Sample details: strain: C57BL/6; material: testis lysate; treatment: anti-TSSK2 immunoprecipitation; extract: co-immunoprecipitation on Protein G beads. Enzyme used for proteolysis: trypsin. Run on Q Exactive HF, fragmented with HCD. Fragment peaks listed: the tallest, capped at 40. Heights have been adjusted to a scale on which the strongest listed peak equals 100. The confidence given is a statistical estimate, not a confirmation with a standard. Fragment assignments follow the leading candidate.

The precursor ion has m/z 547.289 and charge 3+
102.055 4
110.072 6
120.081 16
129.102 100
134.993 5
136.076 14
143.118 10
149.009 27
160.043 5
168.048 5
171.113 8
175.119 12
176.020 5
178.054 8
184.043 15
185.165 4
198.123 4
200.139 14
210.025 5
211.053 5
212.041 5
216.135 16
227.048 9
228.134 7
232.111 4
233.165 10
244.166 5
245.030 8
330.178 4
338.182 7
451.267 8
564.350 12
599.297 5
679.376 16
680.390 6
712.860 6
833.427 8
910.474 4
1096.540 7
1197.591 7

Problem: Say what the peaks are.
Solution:
imm. E	102.055
imm. Y	136.076
y1	175.119
b2-H2O	198.123
b2	216.135
b3	330.178
y2	338.182
y3	451.267
y4	564.350
y10 2+	599.297
y5	679.376
y12 2+	712.860
y7	910.474
y9	1096.540
y10	1197.591

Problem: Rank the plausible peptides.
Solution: SKNLTGECKDLIYR (99%)

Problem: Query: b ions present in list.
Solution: b2 and b3.

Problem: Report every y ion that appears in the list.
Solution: y1, y2, y3, y4, y5, y7, y9, y10 and y12.